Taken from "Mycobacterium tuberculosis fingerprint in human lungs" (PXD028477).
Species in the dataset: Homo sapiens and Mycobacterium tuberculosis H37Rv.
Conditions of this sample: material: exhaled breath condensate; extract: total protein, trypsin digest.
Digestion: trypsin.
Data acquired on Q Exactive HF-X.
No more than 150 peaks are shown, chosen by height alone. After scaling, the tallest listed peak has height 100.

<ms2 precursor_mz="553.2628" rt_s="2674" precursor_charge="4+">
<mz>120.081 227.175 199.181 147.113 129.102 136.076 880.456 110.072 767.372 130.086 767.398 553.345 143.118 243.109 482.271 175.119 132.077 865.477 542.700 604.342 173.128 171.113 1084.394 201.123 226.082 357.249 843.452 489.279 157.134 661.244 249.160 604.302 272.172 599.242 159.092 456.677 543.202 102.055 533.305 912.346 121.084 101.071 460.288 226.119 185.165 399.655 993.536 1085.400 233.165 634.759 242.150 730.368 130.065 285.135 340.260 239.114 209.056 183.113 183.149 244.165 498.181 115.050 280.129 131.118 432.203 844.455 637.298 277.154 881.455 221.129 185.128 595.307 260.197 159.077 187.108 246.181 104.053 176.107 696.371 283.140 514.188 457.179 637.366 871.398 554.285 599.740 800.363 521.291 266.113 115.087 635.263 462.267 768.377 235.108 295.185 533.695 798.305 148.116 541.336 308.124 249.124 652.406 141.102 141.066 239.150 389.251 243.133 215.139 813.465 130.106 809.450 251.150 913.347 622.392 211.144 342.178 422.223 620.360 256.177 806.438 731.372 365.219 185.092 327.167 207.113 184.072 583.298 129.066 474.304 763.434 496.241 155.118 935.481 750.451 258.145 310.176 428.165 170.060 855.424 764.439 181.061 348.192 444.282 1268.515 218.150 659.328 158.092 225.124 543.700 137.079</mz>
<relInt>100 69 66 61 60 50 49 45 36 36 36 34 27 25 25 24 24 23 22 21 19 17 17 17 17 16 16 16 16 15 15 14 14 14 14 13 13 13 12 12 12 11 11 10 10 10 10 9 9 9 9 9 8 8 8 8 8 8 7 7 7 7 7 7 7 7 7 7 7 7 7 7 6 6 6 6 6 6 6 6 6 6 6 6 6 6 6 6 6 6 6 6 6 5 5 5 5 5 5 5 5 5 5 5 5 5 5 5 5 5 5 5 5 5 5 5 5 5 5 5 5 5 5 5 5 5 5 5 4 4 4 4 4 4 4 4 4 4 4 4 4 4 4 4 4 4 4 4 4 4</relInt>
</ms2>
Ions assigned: 120.081 = immonium F | 136.076 = immonium Y | 110.072 = immonium H | 175.119 = y1 | 542.700 = y9(2+) | 1084.394 = y9 | 843.452 = b7 | 661.244 = y4 | 599.242 = y10(2+) | 456.677 = y7(2+) | 543.202 = y9(2+) isotope | 912.346 = y7 | 121.084 = immonium F isotope | 399.655 = y5(2+) | 1085.400 = y9 isotope | 233.165 = a2 | 634.759 = y11(2+) | 242.150 = internal AVA | 498.181 = y3 | 432.203 = internal FFH | 844.455 = b7 isotope | 514.188 = y8(2+) | 457.179 = y7(2+) isotope | 599.740 = y10(2+) isotope | 635.263 = y11(2+) isotope | 533.695 = y9-H2O(2+) | 798.305 = y5 | 913.347 = y7 isotope | 428.165 = y6(2+) | 1268.515 = y11 | 158.092 = y1-NH3 | 543.700 = y9(2+) 2nd isotope | 137.079 = immonium Y isotope
Peptide matches: {"IFFHLNAVALGDGGHYTC[Cysteinyl]R": 0.75}
Precursor neutral mass: 2209.022 Da